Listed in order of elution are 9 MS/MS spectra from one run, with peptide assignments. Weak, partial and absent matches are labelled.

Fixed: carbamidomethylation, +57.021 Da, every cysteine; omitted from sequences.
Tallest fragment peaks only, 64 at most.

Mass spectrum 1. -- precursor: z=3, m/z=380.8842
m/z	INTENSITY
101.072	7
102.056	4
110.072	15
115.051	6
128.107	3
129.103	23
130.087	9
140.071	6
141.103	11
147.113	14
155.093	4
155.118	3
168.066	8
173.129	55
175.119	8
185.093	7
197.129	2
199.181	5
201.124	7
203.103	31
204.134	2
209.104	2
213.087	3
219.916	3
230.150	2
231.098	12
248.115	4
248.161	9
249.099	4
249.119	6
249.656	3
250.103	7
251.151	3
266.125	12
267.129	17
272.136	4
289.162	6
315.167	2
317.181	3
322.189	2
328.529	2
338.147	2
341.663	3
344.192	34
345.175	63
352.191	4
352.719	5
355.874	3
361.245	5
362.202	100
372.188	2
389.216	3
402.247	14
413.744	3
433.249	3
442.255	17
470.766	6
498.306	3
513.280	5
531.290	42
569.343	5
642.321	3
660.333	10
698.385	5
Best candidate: TVK(gg)EAHLTK (0.98)
Error: +0.8 ppm
Protein match: TBCC domain-containing protein 1 (TBCCD1, Q9NVR7)
Protein's organism: Homo sapiens
Order taken from the database: T1-V2
Peak labels: y1+ (147.113), y2+ (248.161), y3+ (361.245), y4+ (498.306), y4++ (249.656), y5+ (569.343), y6+ (698.385), y7++ (470.766), b2+ (201.124), y1-H2O+ (129.103), y1-NH3+ (130.087), y2-H2O+ (230.150), a2+ (173.129), internal AHL (322.189), internal EAH (338.147), E immonium (102.056), H immonium (110.072)

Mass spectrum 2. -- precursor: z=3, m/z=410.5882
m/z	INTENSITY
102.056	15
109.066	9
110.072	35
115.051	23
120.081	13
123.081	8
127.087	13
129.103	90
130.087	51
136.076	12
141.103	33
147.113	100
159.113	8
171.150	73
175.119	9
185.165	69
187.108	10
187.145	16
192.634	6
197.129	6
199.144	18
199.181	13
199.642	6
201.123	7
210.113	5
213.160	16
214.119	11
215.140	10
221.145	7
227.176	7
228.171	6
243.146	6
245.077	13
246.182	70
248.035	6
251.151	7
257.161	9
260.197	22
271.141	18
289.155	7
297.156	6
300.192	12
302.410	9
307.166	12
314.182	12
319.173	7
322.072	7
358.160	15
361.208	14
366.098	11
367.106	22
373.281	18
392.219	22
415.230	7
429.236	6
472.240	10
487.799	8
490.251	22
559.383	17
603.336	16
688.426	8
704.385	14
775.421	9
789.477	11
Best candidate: VVK(gg)TESVLIK (0.90)
Error: +3.0 ppm
Protein match: Symplekin (SYMPK, Q92797)
Protein's organism: Homo sapiens
Order taken from the database: S6-V7
Peak labels: y1+ (147.113), y2+ (260.197), y3+ (373.281), y3++ (187.145), y5+ (559.383), y6+ (688.426), y7+ (789.477), b2+ (199.144), b3++ (221.145), y1-H2O+ (129.103), y1-NH3+ (130.087), a2+ (171.150), internal SVL (300.192), internal ESVL (429.236), E immonium (102.056)

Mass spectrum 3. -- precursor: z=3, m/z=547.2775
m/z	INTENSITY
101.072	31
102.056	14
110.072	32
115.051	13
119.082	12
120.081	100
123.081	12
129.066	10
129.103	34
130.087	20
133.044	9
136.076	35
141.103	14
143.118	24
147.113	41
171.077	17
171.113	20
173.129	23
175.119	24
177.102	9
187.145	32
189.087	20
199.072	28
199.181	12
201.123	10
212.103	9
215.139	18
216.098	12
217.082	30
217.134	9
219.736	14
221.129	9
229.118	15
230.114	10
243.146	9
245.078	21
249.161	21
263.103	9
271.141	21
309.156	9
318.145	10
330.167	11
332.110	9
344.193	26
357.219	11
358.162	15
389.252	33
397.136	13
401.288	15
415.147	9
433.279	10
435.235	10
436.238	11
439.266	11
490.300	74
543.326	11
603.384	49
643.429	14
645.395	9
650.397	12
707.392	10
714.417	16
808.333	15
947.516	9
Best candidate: not identified

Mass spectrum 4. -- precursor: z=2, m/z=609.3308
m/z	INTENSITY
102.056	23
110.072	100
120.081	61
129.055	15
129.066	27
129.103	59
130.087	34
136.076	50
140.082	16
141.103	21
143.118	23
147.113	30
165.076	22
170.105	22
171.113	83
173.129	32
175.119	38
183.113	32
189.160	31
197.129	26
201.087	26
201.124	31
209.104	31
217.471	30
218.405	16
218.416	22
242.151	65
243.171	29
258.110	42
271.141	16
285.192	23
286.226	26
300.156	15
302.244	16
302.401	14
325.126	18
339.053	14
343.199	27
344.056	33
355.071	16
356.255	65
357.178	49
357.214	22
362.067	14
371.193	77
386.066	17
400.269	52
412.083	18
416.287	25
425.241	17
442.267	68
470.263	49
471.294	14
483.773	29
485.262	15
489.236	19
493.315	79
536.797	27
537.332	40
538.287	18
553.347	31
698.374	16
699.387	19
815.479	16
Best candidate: no reliable match

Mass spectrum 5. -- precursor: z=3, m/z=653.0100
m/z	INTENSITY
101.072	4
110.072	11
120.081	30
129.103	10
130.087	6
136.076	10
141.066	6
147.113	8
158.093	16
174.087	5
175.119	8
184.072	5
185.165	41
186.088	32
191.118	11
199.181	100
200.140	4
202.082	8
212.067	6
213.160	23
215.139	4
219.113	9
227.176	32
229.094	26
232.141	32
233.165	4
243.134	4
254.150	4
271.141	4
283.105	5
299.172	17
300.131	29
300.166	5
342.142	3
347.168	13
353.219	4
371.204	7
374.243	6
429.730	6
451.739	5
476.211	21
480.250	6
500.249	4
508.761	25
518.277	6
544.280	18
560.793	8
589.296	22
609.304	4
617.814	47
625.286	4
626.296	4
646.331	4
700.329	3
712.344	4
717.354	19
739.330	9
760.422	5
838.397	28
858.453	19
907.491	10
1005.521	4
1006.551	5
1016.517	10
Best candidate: K(gg)QKELEAASAPEERTR (0.60) / none of these (0.40)
Peak labels: y1+ (175.119), y7+ (858.453), y7++ (429.730), y9+ (1016.517), y9++ (508.761), y10++ (544.280), b2+ (371.204), y1-NH3+ (158.093), y9-NH3++ (500.249), Q immonium (101.072)

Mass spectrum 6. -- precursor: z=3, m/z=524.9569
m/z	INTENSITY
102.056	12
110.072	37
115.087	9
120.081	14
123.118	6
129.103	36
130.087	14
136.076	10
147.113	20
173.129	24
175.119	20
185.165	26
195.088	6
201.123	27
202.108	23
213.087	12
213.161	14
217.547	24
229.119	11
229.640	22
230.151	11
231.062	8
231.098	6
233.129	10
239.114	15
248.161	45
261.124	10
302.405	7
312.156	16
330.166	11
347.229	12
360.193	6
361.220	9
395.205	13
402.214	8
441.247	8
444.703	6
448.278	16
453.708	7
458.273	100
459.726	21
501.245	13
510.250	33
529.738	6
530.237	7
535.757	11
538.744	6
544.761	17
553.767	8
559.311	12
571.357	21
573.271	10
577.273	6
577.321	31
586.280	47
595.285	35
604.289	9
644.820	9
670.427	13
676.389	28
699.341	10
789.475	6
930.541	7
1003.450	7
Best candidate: not identified
Seems to contain ions of: LSGGHSLHETSTVLVETVTK (4+, m/z 524.53): y1+ (147.113), b2+ (201.123), y2+ (248.161), y3+ (347.229), y4+ (448.278), y5+ (577.321), y6+ (676.389), y7+ (789.475)

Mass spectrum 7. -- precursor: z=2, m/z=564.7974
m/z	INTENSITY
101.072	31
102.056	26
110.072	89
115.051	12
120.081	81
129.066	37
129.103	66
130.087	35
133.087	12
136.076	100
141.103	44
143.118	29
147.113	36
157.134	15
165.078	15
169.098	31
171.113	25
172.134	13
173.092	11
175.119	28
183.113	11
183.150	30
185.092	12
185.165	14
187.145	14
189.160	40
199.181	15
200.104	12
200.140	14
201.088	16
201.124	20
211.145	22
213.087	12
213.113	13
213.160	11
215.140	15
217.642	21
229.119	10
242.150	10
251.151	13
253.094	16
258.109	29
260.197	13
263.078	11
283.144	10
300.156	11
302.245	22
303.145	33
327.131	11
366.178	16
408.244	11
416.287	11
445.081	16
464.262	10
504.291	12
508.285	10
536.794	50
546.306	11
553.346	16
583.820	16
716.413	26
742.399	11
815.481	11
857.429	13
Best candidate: unknown

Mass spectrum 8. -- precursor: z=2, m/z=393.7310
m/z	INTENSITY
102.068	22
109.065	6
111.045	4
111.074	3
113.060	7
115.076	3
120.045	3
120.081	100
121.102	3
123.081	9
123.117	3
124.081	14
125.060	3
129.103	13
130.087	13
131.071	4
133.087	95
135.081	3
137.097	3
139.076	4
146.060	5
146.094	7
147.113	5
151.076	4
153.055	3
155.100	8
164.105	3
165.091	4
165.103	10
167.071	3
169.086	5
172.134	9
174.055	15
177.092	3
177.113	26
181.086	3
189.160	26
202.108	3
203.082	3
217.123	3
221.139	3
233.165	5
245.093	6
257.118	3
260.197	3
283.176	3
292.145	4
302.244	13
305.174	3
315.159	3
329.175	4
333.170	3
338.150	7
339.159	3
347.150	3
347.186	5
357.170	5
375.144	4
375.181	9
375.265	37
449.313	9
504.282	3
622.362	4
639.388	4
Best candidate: unassigned

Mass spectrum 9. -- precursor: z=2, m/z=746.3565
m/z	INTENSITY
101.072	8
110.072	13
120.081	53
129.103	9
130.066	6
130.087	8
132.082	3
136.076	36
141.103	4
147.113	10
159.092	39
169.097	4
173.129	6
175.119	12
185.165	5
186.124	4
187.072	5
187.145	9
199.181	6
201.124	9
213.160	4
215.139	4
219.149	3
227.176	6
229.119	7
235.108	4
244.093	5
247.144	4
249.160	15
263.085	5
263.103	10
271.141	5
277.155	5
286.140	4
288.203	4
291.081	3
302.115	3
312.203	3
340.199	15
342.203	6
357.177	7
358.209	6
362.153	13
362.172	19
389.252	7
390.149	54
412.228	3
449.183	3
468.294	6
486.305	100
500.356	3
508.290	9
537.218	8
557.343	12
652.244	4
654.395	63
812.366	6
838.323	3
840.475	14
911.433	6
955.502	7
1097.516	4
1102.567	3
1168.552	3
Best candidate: unidentified

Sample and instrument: Organism(s): Homo sapiens. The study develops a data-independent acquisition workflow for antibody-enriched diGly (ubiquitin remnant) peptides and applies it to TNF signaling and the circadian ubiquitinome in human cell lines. The sample: strain: U2OS; material: cells; treatment: MG132 (proteasome inhibitor); dose: 10 µM; time: 4 h; medium: DMEM with 10% fetal bovine serum; extract: diGly (K-ε-GG) antibody enrichment; fraction: pool P2. For digestion, trypsin was used. Instrument = Q Exactive; fragmentation = HCD.